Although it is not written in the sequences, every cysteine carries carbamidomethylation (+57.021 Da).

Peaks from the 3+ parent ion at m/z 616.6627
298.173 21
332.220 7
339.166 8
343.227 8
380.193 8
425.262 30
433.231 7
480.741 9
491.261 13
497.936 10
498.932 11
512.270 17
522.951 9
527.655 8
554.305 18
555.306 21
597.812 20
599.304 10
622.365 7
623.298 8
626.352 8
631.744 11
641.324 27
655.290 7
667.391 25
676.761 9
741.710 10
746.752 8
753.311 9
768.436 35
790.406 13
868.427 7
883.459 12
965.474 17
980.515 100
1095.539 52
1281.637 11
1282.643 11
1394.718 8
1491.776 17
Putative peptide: LGVSPLSVDPDTLEHLR, 0.99
Mods: none
Calculated monoisotopic mass: 1846.9789 Da
Error: -6.8 ppm
Backbone bonds with an ion: 11 of 16
Precursor neutral mass: 1846.966 Da
Residues the ladder does not order: L1-S4, H15-R17
Annotation: 298.173: internal SPL, 380.193: internal LEH, 425.262: y3, 433.231: y7-H2O 2+, 512.270: internal PLSVD, 554.305: y4, 597.812: y10 2+, 641.324: y11 2+, 667.391: y5, 768.436: y6, 883.459: y7, 980.515: y8, 1095.539: y9, 1281.637: y11, 1282.643: y11 iso1, 1394.718: y12, 1491.776: y13

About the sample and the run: Cleavage enzyme: trypsin. Tandem mass spectra were obtained on timsTOF Pro.